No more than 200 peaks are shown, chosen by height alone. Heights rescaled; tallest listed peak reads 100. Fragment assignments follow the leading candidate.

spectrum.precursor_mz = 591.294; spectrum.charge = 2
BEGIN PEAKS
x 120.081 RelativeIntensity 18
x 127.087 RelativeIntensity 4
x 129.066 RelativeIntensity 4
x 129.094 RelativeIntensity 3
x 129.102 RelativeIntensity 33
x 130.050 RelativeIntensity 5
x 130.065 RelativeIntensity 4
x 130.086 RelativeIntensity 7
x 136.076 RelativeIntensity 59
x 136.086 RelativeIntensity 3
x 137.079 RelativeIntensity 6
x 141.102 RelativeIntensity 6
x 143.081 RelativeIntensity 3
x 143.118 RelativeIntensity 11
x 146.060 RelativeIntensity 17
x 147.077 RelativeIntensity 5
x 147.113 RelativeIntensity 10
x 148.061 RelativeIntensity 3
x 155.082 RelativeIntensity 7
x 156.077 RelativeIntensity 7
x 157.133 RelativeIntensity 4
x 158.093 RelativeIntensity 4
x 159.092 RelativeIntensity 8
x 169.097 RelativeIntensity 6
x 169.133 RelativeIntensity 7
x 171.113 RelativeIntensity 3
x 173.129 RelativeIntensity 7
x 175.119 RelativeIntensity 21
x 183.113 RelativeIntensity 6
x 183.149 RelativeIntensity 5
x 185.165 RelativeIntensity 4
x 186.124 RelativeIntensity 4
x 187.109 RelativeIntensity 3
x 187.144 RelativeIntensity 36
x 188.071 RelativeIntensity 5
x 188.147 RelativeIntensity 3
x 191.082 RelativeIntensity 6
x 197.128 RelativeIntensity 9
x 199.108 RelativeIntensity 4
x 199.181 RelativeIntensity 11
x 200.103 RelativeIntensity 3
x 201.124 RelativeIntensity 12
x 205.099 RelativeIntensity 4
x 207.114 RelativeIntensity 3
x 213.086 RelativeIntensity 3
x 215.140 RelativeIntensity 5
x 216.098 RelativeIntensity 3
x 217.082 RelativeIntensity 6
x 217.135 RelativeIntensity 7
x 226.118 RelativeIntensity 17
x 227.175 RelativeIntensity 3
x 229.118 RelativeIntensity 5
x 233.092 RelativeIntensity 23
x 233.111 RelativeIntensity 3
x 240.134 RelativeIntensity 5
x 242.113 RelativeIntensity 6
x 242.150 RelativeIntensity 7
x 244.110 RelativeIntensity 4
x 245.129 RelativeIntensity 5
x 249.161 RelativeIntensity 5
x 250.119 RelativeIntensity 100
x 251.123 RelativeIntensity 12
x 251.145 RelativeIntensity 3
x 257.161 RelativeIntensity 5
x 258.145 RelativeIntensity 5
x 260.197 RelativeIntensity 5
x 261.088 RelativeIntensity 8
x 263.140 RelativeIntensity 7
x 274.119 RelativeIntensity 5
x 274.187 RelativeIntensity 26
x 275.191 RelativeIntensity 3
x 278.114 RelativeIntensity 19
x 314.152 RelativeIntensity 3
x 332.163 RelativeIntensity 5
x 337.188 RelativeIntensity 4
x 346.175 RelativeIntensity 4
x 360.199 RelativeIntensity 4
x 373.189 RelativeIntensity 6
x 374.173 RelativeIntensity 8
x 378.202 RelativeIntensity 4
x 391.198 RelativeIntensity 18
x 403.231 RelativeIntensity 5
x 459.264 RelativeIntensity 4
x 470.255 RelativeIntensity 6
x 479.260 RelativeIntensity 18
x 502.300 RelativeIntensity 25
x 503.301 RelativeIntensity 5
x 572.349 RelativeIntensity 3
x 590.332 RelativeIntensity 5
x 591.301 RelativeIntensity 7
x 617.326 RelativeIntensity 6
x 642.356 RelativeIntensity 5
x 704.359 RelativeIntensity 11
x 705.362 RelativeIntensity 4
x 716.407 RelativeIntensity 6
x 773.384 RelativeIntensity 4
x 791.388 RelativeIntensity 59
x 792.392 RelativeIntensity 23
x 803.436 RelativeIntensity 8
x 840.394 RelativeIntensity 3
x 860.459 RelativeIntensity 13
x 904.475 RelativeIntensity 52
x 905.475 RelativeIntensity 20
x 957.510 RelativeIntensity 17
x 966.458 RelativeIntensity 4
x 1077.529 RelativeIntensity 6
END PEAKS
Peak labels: Y immonium (136.076); Y immonium M+1 (137.079); y1-NH3+ (158.093); int LS-CO (173.129); y1+ (175.119); int LS-H2O (183.113); int LS (201.124); int VE (229.118); a2+ (250.119); a2+ M+1 (251.123); y2-NH3+ (257.161); b2-NH3+ (261.088); y2+ (274.187); y2+ M+1 (275.191); b2+ (278.114); b3-H2O+ (373.189); b3-NH3+ (374.173); b3+ (391.198); y3+ (403.231); y4+ (502.300); y4+ M+1 (503.301); y5+ (617.326); y6+ (704.359); y6+ M+1 (705.362); y7-H2O+ (773.384); y7+ (791.388); y7+ M+1 (792.392); y8+ (904.475); y8+ M+1 (905.475)
Candidate peptides:
- NYLSSDVEVR, secure, 99%
PTMs: none; Molecular formula: C50H80N14O19; Backbone bonds with an ion: 8 of 9; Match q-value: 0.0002; Measured neutral mass: 1180.573 Da

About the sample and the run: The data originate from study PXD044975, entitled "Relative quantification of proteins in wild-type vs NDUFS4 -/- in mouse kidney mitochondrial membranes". The sample was prepared from Mus musculus. Sample details: material: kidney mitochondrial membranes; genotype: Ndufs4 knockout (-/-); health: Leigh syndrome model; time: age 4-5 weeks. The protein sample was treated with trypsin for digestion. For these measurements the instrument was Q Exactive HF and fragmentation was done by HCD.